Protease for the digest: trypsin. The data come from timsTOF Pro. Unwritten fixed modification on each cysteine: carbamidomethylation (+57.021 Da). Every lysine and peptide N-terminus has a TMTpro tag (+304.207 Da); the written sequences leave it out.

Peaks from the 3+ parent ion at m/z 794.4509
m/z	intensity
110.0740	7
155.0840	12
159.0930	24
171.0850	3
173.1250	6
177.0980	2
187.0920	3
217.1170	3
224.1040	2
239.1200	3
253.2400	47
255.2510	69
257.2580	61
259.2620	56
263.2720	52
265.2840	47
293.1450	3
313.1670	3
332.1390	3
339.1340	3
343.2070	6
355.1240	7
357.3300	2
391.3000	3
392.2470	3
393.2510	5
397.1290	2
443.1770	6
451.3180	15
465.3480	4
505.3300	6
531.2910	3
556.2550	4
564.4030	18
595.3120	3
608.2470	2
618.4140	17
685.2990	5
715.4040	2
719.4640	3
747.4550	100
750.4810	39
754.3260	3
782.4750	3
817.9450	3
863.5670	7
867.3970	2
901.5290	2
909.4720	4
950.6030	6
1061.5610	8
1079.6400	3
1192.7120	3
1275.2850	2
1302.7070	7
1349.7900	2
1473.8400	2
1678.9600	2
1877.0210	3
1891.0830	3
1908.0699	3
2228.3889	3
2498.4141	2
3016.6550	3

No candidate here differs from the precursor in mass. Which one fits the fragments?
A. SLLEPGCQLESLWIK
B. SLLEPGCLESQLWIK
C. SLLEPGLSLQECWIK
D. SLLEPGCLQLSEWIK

It is A, SLLEPGCQLESLWIK. Tally of matched b and y ions: 16 for A, 12 for B, 10 for C and 13 for D.

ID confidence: high
Peaks accounted for: 159.0930 -> immonium W, 392.2470 -> b1, 451.3180 -> y1, 505.3300 -> b2, 556.2550 -> internal-PGCQL, 564.4030 -> y2, 618.4140 -> b3, 685.2990 -> internal-PGCQLE, 719.4640 -> a4, 747.4550 -> b4, 750.4810 -> y3, 817.9450 -> y11 2+, 863.5670 -> y4, 901.5290 -> b6, 950.6030 -> y5, 1061.5610 -> b7, 1079.6400 -> y6, 1192.7120 -> y7, 1302.7070 -> b9, 1877.0210 -> y13